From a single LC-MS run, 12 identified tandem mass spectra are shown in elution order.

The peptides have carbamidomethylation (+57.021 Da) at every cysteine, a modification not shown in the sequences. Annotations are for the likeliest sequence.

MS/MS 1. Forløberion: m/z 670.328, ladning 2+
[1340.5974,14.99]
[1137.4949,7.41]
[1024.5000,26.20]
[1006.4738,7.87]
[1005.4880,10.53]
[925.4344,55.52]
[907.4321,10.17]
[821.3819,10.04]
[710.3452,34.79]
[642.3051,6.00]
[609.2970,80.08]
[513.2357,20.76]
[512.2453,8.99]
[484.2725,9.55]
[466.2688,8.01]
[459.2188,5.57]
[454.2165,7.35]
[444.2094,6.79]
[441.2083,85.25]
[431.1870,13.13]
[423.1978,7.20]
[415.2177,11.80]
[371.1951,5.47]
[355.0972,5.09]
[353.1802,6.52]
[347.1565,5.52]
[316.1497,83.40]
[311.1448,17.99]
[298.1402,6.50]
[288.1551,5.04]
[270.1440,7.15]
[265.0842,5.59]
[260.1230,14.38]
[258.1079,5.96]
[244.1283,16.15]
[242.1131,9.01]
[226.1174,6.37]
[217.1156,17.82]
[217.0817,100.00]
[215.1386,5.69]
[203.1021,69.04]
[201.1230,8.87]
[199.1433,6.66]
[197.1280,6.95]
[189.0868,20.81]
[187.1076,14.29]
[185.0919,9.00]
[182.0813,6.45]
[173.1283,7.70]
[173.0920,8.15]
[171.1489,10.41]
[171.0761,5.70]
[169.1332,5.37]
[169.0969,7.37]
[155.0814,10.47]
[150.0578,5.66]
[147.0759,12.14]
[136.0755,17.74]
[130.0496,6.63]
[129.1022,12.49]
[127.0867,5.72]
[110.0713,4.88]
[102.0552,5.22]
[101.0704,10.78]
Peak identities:
y4: 441.2083
y5 +A: 512.2453
y6 +P: 609.2970
y7 +T: 710.3452
y9 +SQ: 925.4344
y10 +V: 1024.5000
b2 +SE: 217.0817
b3 +V: 316.1497
b4 +V: 415.2177
y4-H2O: 423.1978
y8-NH3: 821.3819
y9-H2O: 907.4321
y9-H2O(2+): 454.2165
b3-H2O: 298.1402
a2: 189.0868
a3: 288.1551
internal-PA: 169.0969
internal-VV-CO: 171.1489
internal-PS: 185.0919
internal-VS: 187.1076
internal-VV: 199.1433
internal-TPA: 270.1440
internal-PAPS: 353.1802
imm. Q: 101.0704
imm. E: 102.0552
imm. H: 110.0713
Top hit: SEVVSQTPAPSTH (confidence 0.99)
Modified residues: none
Molecular formula: C56H90N16O22
Calculated mass: 1338.6416 Da
Explained intensity: 61%
Species: Mus musculus

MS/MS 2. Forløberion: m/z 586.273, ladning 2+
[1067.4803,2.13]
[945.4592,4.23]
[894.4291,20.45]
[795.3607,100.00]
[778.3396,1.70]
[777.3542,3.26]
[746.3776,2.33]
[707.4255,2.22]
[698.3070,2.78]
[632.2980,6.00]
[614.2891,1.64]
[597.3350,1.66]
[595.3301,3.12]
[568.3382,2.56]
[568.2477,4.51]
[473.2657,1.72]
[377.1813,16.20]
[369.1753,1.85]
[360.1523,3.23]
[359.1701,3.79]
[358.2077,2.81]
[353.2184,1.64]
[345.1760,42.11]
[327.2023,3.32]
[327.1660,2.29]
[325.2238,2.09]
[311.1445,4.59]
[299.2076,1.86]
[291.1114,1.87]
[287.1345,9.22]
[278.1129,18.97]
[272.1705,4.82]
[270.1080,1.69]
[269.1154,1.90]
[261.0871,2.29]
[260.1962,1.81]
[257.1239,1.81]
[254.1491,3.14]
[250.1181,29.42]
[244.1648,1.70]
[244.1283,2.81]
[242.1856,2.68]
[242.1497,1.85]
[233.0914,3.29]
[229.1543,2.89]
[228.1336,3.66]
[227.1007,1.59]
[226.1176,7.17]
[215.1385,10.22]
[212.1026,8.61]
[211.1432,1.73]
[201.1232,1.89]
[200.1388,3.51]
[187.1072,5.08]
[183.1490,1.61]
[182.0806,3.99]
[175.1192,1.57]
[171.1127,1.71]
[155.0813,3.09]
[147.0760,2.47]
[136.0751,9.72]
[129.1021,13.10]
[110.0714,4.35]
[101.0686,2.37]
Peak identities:
y1 +Y: 182.0806
y2 +S: 269.1154
y6: 698.3070
y7 +P: 795.3607
y8 +V: 894.4291
b2 +NY: 278.1129
b3 +V: 377.1813
y7-H2O: 777.3542
y7-NH3: 778.3396
b2-NH3: 261.0871
b3-H2O: 359.1701
b3-NH3: 360.1523
a2: 250.1181
internal-PSREGS: 614.2891
imm. Y: 136.0751
Top hit: NYVPSREGSY (confidence 0.95)
Modified residues: none
Molecular formula: C51H74N14O18
Calculated mass: 1170.5306 Da
Explained intensity: 52%
Species: Mus musculus

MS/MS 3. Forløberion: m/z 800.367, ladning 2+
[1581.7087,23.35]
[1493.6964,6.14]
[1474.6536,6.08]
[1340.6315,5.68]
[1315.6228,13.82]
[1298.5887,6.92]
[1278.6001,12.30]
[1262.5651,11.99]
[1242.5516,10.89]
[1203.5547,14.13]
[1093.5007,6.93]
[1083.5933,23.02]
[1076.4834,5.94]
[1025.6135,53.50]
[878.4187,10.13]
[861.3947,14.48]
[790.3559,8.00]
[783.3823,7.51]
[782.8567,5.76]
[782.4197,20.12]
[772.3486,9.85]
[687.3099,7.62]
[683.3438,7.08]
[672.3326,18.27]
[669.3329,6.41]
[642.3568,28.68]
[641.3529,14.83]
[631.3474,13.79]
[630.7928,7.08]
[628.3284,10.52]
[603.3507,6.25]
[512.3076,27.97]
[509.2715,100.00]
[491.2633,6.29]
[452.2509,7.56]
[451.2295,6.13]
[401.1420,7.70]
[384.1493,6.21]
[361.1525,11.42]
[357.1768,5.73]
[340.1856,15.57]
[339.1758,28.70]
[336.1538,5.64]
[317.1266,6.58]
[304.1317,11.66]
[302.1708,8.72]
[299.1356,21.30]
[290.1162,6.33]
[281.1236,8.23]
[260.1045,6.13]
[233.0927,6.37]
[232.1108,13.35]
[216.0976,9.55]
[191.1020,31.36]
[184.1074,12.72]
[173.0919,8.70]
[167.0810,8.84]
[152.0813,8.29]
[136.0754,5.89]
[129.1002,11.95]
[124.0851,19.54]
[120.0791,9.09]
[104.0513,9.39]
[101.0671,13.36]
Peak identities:
y2 +TA: 191.1020
y13: 1340.6315
b2 +QM: 260.1045
b3 +G: 317.1266
b8: 878.4187
b10 +SQ: 1093.5007
b12 +QG: 1278.6001
y2-H2O: 173.0919
y3-H2O: 304.1317
y4-H2O: 361.1525
b4-NH3: 401.1420
b7-NH3: 790.3559
b8-NH3: 861.3947
b10-NH3: 1076.4834
b11-H2O: 1203.5547
b12-H2O(2+): 630.7928
a2: 232.1108
internal-MGT: 290.1162
internal-TNKF: 491.2633
imm. M: 104.0513
imm. F: 120.0791
Top hit: QMGTNKFASQQGMTA (confidence 0.90)
Modified residues: none
Molecular formula: C65H106N20O23S2
Calculated mass: 1598.7181 Da
Explained intensity: 25%
Species: Mus musculus

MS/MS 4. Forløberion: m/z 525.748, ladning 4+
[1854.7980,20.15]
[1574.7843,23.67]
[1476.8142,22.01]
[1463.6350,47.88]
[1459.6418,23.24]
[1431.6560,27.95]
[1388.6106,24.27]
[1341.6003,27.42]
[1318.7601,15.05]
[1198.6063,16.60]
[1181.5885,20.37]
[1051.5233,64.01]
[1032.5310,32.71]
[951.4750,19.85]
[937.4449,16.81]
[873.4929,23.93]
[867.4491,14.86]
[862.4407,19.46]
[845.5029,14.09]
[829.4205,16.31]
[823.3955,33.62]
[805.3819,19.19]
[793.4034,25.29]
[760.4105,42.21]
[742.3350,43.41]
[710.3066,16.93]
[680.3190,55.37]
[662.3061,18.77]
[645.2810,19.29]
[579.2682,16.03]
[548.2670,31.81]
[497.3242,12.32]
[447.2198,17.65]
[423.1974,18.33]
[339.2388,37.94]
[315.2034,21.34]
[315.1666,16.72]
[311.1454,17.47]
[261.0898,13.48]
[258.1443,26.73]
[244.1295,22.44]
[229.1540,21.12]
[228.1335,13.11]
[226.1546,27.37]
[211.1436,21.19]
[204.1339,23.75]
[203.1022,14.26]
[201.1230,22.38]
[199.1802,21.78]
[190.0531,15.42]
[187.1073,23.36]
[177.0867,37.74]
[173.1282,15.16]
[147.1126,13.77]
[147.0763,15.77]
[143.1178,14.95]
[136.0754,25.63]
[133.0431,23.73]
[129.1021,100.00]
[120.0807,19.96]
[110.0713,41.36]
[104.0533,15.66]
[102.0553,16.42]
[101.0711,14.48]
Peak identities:
y1 +K: 147.1126
y2 +G: 204.1339
y4 +NE: 447.2198
y5 +T: 548.2670
y6 +N: 662.3061
y15(3+): 579.2682
b2 +VQ: 228.1335
b6: 710.3066
b7 +I: 823.3955
b8 +K: 951.4750
b10 +TE: 1181.5885
b11 +C: 1341.6003
y1-H2O: 129.1021
y2-NH3: 187.1073
y3-H2O: 315.1666
y6-NH3: 645.2810
y7-NH3: 742.3350
y16-H2O: 1854.7980
b7-H2O: 805.3819
imm. Q: 101.0711
imm. E: 102.0553
imm. H: 110.0713
imm. C(cam): 133.0431
Top hit: VQHEDTIKTECPNTNEGK (confidence 0.99)
Modified residues: only the fixed ones
Molecular formula: C85H138N26O34S
Calculated mass: 2098.9589 Da
Explained intensity: 38%
Species: Mus musculus

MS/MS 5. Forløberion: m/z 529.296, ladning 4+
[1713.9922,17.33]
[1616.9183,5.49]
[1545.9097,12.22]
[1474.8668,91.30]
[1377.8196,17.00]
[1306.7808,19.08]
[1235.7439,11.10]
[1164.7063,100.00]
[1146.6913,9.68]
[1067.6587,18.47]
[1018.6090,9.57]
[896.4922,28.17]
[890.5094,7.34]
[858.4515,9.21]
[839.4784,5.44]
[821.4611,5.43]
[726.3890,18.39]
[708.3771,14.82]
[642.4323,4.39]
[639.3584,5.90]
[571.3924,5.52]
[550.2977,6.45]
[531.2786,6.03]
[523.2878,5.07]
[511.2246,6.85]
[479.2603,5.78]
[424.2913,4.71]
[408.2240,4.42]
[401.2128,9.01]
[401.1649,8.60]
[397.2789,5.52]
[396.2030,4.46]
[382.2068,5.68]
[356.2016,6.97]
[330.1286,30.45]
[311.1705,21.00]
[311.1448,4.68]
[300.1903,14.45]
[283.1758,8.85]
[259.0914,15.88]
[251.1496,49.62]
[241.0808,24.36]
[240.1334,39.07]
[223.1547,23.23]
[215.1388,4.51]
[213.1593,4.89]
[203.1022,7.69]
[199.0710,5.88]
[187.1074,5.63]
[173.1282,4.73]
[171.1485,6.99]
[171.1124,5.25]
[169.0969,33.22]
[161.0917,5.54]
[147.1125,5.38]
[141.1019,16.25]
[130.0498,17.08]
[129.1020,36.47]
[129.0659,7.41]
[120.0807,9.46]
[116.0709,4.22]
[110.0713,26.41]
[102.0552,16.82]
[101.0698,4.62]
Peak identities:
y1 +K: 147.1125
y5: 571.3924
y6 +A: 642.4323
y10: 1067.6587
y11 +P: 1164.7063
y12 +A: 1235.7439
y13 +A: 1306.7808
y14 +A: 1377.8196
y15 +P: 1474.8668
y16 +A: 1545.9097
y18 +PA: 1713.9922
b1 +(+42.01)-S: 130.0498
b2 +E: 259.0914
b3 +A: 330.1286
b4 +A: 401.1649
y1-H2O: 129.1020
y11-H2O: 1146.6913
b2-H2O: 241.0808
a1: 102.0552
internal-AP-CO: 141.1019
internal-AP: 169.0969
internal-AAP: 240.1334
internal-AAPA: 311.1705
internal-PAAPA: 408.2240
internal-PAAPAA: 479.2603
internal-PPAEK: 523.2878
Top hit: (+42.01)-SEAAPAAPAAAPPAEKAPAKKK (confidence 0.99)
Modified residues: acetylation on the N-terminus
Molecular formula: C94H156N26O29
Calculated mass: 2113.1532 Da
Explained intensity: 61%
Species: Mus musculus

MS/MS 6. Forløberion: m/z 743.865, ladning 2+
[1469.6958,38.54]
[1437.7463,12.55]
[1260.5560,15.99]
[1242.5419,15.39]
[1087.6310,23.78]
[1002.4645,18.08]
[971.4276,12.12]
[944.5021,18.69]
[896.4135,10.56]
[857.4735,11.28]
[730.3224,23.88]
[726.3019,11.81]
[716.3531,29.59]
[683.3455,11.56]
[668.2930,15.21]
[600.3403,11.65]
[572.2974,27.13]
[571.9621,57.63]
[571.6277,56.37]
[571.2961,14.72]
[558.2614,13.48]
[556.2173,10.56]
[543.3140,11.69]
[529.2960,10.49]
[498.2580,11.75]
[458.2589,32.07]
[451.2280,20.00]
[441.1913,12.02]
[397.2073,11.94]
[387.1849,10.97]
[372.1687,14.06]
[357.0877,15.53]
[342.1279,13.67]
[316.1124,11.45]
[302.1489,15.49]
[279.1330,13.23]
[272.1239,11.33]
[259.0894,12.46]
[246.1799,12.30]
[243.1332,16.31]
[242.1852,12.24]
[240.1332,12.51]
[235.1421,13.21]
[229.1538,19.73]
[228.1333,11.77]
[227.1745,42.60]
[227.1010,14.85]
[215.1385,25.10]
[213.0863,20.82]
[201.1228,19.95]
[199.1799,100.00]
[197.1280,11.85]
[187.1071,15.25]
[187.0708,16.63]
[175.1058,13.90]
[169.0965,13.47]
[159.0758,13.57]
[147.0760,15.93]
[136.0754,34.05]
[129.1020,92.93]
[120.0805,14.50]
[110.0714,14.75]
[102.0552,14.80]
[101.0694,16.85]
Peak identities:
y2 +GV: 175.1058
y7: 730.3224
y10 +GSK: 1002.4645
y12 +EE: 1260.5560
b2 +LI: 227.1745
y3-H2O: 272.1239
y12-H2O: 1242.5419
a2: 199.1799
imm. E: 102.0552
Top hit: LIEEGSKPEDVDGV (confidence 0.90)
Modified residues: none
Molecular formula: C63H103N15O26
Calculated mass: 1485.7199 Da
Explained intensity: 20%
Species: Mus musculus

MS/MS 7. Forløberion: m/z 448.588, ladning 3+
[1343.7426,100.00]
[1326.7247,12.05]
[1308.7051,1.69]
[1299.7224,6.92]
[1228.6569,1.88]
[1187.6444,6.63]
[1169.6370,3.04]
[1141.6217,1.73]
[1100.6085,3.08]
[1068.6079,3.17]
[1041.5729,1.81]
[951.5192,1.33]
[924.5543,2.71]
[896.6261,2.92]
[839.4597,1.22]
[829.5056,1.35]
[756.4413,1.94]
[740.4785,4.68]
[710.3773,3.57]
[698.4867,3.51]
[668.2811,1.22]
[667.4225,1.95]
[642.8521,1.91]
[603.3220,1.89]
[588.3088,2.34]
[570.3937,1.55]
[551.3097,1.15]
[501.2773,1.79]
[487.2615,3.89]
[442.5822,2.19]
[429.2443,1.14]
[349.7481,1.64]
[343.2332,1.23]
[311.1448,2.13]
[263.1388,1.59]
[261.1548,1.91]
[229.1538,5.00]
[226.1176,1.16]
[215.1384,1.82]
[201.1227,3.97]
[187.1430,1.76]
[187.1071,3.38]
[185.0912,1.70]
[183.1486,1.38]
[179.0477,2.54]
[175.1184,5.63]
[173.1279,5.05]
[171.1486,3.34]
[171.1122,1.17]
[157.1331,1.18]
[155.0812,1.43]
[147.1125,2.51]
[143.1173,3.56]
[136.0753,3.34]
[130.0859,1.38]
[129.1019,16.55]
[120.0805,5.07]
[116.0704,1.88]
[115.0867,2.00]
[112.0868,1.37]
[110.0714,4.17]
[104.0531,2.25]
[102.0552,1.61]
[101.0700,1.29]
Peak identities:
y1 +R: 175.1184
y4 +PSQ: 487.2615
y5 +T: 588.3088
y10: 1100.6085
y11 +S: 1187.6444
b5: 501.2773
b7 +VR: 756.4413
b8(2+) +T: 429.2443
b10 +PS: 1041.5729
b11 +Q: 1169.6370
parent-H2O(3+): 442.5822
parent: 1343.7426
imm. Q: 101.0700
imm. R-NH3: 112.0868
Top hit: RSLGSVRTPSQR (confidence 0.90)
Modified residues: none
Molecular formula: C54H98N22O18
Calculated mass: 1342.7429 Da
Explained intensity: 48%
Species: Mus musculus

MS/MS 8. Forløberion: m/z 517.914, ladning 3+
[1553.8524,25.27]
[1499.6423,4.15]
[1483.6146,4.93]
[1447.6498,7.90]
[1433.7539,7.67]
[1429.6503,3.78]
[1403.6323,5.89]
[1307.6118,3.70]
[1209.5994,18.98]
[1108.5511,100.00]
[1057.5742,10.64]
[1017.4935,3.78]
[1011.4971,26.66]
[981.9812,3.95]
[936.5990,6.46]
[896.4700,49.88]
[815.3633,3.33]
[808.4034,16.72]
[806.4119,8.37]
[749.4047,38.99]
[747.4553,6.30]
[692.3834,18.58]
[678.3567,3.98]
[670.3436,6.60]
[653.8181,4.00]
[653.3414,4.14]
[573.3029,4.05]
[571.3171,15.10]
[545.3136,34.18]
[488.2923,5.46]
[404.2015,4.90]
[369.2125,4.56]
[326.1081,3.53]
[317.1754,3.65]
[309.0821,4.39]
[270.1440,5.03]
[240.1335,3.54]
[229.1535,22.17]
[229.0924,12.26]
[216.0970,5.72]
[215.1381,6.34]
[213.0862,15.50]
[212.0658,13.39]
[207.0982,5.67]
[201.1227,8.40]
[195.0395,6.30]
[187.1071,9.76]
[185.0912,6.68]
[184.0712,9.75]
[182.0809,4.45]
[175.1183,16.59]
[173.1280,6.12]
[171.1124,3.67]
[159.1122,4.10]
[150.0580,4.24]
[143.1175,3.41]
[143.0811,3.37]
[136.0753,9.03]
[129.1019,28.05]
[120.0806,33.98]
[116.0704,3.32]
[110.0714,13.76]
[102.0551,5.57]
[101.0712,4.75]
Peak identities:
y1 +R: 175.1183
y4 +GQK: 488.2923
y5 +G: 545.3136
y6 +F: 692.3834
y7 +G: 749.4047
y8 +F: 896.4700
y9 +D: 1011.4971
y10 +P: 1108.5511
y11 +T: 1209.5994
b2 +NN: 229.0924
b2-NH3: 212.0658
b3-NH3: 326.1081
internal-PD-CO: 185.0912
internal-PD: 213.0862
internal-NT: 216.0970
imm. Q: 101.0712
imm. F: 120.0806
Top hit: NNNTPDFGFGGQKR (confidence 0.99)
Modified residues: none
Molecular formula: C66H98N22O22
Calculated mass: 1550.7226 Da
Explained intensity: 54%
Species: Mus musculus

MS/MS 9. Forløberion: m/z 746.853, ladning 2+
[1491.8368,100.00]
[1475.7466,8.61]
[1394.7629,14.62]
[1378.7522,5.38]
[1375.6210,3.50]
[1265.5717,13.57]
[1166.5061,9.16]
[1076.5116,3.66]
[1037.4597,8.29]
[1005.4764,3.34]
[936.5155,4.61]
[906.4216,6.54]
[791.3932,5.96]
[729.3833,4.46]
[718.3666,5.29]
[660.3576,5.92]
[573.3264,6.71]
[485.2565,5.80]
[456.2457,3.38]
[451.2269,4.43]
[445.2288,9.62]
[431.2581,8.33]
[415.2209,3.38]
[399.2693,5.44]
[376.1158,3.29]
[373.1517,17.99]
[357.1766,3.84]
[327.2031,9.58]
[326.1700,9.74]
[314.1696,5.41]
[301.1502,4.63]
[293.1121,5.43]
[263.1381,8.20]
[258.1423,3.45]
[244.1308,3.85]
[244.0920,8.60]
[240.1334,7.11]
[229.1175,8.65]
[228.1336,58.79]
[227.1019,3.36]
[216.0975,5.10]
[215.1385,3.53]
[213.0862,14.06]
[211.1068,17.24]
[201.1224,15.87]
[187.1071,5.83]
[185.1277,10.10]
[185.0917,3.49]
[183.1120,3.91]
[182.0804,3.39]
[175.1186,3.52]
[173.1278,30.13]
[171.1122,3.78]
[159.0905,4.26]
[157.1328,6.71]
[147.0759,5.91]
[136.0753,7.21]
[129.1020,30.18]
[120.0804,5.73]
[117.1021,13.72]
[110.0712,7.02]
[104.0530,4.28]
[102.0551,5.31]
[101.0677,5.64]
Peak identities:
y4: 445.2288
y5 +K: 573.3264
y6 +S: 660.3576
y7 +M: 791.3932
y8 +D: 906.4216
y9 +M: 1037.4597
y10 +E: 1166.5061
y11 +V: 1265.5717
b2 +VQ: 228.1336
b3 +V: 327.2031
b4 +E: 456.2457
y1-H2O: 102.0551
y2-H2O: 215.1385
y12-H2O: 1375.6210
b2-NH3: 211.1068
internal-PDL: 326.1700
internal-QVE: 357.1766
internal-EMD: 376.1158
imm. M: 104.0530
Top hit: VQVEMDMSKPDLT (confidence 0.99)
Modified residues: none
Molecular formula: C62H105N15O23S2
Calculated mass: 1491.6949 Da
Explained intensity: 30%
Species: Mus musculus

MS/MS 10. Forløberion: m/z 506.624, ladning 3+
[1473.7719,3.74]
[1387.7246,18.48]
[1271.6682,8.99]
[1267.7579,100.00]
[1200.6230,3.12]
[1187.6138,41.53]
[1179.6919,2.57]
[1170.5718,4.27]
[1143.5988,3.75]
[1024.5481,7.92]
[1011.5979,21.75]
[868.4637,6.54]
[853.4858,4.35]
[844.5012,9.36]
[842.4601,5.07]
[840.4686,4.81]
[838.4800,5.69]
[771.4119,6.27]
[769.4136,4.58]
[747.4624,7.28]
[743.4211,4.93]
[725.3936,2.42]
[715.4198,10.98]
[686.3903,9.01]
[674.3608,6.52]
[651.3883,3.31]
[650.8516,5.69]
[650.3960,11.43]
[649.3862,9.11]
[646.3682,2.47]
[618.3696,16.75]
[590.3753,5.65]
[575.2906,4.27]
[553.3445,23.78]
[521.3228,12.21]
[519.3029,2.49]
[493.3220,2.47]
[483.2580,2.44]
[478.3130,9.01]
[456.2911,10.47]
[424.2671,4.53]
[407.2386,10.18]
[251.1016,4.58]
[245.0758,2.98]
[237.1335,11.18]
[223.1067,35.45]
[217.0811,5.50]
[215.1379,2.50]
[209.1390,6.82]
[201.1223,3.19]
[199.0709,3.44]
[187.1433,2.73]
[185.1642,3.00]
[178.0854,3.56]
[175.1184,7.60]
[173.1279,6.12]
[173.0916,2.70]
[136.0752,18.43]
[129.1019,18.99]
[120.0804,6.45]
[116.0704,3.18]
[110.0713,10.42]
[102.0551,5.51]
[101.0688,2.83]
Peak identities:
y1 +R: 175.1184
y4 +PIA: 456.2911
y5 +P: 553.3445
y6 +P: 650.3960
y8 +PP: 844.5012
y12: 1267.7579
b2 +SY: 251.1016
b5 +PAR: 575.2906
b6 +V: 674.3608
b7 +P: 771.4119
b8 +P: 868.4637
b9(2+) +P: 483.2580
a2: 223.1067
a6: 646.3682
a7: 743.4211
a8: 840.4686
internal-PARV: 424.2671
internal-PARVPP: 618.3696
imm. Y: 136.0752
Top hit: SYPARVPPPPPIAR (confidence 0.99)
Modified residues: none
Molecular formula: C71H112N20O17
Calculated mass: 1516.8514 Da
Explained intensity: 46%
Species: Mus musculus

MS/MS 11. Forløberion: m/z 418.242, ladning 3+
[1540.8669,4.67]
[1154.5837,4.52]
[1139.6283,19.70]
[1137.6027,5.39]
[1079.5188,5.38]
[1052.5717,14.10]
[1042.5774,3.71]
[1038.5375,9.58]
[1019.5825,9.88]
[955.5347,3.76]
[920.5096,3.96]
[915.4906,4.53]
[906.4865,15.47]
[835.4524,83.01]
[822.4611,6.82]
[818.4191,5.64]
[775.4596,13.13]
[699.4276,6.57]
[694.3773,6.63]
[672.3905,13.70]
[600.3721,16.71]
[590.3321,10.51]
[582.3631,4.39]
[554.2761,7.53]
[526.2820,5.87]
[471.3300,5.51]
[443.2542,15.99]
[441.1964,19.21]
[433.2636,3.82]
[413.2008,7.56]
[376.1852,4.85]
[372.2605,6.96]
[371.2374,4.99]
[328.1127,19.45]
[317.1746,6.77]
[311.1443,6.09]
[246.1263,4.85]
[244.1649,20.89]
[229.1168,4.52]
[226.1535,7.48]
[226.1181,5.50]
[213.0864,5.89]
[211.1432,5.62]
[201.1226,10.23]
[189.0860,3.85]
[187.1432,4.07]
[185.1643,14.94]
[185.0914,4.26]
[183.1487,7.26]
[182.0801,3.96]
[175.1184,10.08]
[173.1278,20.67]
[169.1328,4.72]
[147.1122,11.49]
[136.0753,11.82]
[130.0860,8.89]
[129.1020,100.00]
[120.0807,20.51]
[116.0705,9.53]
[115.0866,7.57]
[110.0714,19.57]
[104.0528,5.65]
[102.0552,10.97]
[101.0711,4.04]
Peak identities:
y1 +K: 147.1122
y2 +P: 244.1649
y3 +K: 372.2605
y4 +V: 471.3300
y5 +E: 600.3721
y6 +V: 699.4276
y9 +DDL: 1042.5774
y10 +P: 1139.6283
b2 +LP: 211.1432
b4 +DD: 441.1964
b5 +L: 554.2761
y1-H2O: 129.1020
y1-NH3: 130.0860
y2-H2O: 226.1535
y5-H2O: 582.3631
a2: 183.1487
a4: 413.2008
a5: 526.2820
imm. E: 102.0552
Top hit: LPDDLVEVKPK (confidence 0.99)
Modified residues: none
Molecular formula: C57H97N13O18
Calculated mass: 1251.7075 Da
Explained intensity: 38%
Species: Mus musculus

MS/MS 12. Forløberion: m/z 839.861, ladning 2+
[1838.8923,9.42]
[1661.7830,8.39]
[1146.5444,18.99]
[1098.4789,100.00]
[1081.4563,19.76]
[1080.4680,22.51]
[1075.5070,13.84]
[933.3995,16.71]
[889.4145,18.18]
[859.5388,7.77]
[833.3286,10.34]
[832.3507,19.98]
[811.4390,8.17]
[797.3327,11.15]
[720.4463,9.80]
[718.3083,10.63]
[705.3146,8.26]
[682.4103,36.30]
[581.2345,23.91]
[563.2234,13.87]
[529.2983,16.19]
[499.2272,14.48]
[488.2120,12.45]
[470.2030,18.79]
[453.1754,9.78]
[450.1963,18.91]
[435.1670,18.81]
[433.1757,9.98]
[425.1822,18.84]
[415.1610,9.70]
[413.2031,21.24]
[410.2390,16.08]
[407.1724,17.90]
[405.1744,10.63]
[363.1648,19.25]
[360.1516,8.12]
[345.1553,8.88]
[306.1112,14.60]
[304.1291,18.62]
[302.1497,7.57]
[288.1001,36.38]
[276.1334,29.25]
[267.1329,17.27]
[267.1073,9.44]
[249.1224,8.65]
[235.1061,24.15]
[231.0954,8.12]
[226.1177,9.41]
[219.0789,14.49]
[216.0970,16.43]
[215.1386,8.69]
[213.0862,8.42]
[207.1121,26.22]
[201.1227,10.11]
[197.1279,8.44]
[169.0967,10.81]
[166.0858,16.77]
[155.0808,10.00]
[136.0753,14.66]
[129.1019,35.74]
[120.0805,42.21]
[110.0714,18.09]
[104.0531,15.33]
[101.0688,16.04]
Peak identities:
y1 +F: 166.0858
y2 +T: 267.1329
y9: 797.3327
y12 +PGF: 1098.4789
b2 +MS: 219.0789
b3 +S: 306.1112
b4 +F: 453.1754
b5 +Q: 581.2345
y2-H2O: 249.1224
y3-H2O: 363.1648
y4-H2O: 450.1963
y12-H2O: 1080.4680
y12-NH3: 1081.4563
b3-H2O: 288.1001
b4-H2O: 435.1670
b5-H2O: 563.2234
a4: 425.1822
internal-GSA: 216.0970
internal-PGF: 302.1497
internal-GSNT: 360.1516
imm. Q: 101.0688
imm. M: 104.0531
imm. F: 120.0805
Top hit: MSSFQPGFGSAGGSNTF (confidence 0.90)
Modified residues: none
Molecular formula: C73H103N19O25S
Calculated mass: 1677.7093 Da
Explained intensity: 45%
Species: Mus musculus

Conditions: The sample derives from Mus musculus. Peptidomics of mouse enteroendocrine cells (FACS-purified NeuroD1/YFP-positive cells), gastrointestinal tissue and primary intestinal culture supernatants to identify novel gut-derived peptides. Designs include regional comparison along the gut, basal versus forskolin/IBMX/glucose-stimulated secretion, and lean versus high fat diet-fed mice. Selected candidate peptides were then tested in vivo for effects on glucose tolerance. Protease treatment was omitted before the peptides were measured. Measurements were performed with Q Exactive as the instrument.